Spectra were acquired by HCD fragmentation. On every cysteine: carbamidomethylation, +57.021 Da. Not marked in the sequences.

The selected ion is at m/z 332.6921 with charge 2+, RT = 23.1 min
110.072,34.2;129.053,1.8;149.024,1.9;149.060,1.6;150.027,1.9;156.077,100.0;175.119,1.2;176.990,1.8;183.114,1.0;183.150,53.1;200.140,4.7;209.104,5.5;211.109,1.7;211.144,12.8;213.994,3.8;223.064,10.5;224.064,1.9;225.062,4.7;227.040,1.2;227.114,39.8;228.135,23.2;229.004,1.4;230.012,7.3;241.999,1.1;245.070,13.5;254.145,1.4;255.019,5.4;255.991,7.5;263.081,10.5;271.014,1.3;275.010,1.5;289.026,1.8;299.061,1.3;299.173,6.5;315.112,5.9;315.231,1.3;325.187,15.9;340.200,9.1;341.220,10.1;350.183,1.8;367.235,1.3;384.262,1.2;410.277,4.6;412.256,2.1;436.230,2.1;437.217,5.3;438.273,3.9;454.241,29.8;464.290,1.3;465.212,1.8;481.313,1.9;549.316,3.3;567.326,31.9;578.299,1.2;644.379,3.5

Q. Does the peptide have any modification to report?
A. No, none.

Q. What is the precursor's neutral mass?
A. A neutral mass of 663.370 Da follows from (m/z − 1.00728) × 2.

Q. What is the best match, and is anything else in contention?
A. PLNLAH, near certain

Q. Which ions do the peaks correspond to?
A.
y1 156.08
y2 227.11
y3 340.20
y4 454.24
y5 567.33
b2 211.14
b3 325.19
b4 438.27
y2-18 209.10
y4-18 436.23
y4-17 437.22
a2 183.15
a4 410.28
int. LN-28 200.14
int. LN 228.14
int. NLA 299.17
int. LNL 341.22
int. LNLA 412.26
H immonium 110.07

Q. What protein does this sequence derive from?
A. Homocysteine-responsive endoplasmic reticulum-resident ubiquitin-like domain member 2 protein (HERPUD2, Q9BSE4), residues 228 to 233; the same sequence is also encoded elsewhere (other genes: 3).

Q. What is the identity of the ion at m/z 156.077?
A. The ion y1 accounts for m/z 156.077: the last residue (H), charge 1+.

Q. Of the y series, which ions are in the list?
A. y1, y2, y3, y4 and y5.